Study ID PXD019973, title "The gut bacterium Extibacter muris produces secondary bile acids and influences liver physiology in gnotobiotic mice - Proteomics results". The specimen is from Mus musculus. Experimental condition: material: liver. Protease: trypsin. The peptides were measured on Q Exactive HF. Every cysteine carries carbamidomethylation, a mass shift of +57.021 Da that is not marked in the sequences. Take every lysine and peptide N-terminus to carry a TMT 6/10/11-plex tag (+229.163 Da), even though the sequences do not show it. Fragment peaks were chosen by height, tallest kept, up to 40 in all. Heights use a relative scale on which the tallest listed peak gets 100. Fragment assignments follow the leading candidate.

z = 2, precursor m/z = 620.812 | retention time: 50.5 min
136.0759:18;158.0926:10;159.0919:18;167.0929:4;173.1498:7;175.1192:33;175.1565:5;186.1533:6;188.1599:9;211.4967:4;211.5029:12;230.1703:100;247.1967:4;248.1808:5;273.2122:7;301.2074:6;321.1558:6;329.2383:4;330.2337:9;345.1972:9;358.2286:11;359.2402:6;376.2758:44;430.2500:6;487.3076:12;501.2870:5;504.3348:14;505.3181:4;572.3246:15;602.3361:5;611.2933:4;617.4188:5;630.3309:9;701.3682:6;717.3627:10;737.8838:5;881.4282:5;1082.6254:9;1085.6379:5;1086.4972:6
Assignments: immonium Y = 136.08, y1-NH3 = 158.09, immonium W = 159.09, y1 = 175.12, cleaved tag = 230.17, a1 = 273.21, b1 = 301.21, y2-NH3 = 321.16, b2 = 430.25, b3 = 501.29, a4 = 602.34, y4 = 611.29, b4 = 630.33, b5 = 717.36
Peptide matches:
- AEAESWYR (very high, 99%)
Modified residues: only the fixed ones | Elemental formula: C53[13C]4H82N13[15N]O17 | Calculated mass: 1239.6087 Da | Explained intensity: 52% | Bonds covered: 6 of 7 | Order not shown by the fragments: W6-Y7